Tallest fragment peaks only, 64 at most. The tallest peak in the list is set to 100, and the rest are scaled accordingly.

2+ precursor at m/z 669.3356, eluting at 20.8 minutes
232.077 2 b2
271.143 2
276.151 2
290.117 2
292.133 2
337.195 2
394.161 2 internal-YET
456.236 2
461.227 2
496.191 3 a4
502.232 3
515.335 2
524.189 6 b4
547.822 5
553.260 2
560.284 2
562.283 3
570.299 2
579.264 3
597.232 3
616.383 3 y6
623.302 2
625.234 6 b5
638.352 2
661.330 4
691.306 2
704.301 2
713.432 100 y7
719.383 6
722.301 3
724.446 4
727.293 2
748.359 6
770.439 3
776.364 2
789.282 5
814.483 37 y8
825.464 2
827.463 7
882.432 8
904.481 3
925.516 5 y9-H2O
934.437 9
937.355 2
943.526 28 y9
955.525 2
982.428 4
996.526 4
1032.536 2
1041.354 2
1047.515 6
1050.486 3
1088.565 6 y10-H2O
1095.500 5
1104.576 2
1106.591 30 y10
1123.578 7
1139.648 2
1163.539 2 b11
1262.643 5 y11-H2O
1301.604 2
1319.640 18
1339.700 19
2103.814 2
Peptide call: GC[Propionamide]YETPGGTILR
ID confidence: fair
Competing matches: none
Observed mass: 1336.657 Da

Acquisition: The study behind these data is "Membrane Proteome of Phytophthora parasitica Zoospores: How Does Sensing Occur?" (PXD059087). The biological material was derived from Phytophthora nicotianae. The sample: material: zoospore flagella membrane fraction; time: zoospore stage; medium: V8 liquid medium, then 2% water agar for 7 days, zoospores released in water; extract: membrane-enriched (Mem-PER), SDS-PAGE gel band in-gel tryptic digest. The enzyme used for digestion was trypsin. Run on timsTOF Pro.